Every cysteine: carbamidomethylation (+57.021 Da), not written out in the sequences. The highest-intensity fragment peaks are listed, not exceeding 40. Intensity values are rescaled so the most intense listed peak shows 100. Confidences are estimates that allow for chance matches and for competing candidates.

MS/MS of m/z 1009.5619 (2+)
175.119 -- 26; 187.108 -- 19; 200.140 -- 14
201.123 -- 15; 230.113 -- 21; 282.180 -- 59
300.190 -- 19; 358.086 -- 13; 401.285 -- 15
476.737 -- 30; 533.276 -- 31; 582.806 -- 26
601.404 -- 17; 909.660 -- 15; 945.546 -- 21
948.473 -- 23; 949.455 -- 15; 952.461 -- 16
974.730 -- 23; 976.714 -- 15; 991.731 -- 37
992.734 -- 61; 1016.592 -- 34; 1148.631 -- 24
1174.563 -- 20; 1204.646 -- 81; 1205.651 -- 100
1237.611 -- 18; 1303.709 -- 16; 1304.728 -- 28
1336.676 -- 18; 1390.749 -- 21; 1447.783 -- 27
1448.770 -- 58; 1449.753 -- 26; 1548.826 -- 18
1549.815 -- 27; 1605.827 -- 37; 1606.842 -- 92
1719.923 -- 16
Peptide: VSIIGTGSVGMACAISILLR
Match confidence: firm
Alternatives: none found
Modifications: only the fixed ones
Calculated monoisotopic mass: 2017.1064 Da
Mass error: +1.4 ppm
Backbone bonds with an ion: 13 of 19
Protein: L-lactate dehydrogenase (LOC101686916, A0A8U0NHL0)
Protein positions: 66-85
Peak labels: 175.12 (y1) | 401.29 (y3) | 601.40 (y5) | 945.55 (y8) | 1016.59 (y9) | 1204.65 (y11) | 1303.71 (y12) | 1390.75 (y13) | 1447.78 (y14) | 1548.83 (y15) | 1605.83 (y16) | 187.11 (b2) | 300.19 (b3) | 282.18 (b3-H2O) | 1205.65 (y11 iso1)

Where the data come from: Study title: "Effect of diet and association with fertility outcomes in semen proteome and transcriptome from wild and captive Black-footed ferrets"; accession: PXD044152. Sample source (organism): Mustela nigripes. Recorded for this sample: material: semen (pooled by diet group); method: C18 nanoLC 60 min, Orbitrap Exploris 480, data-dependent acquisition. The peptides result from digestion with trypsin.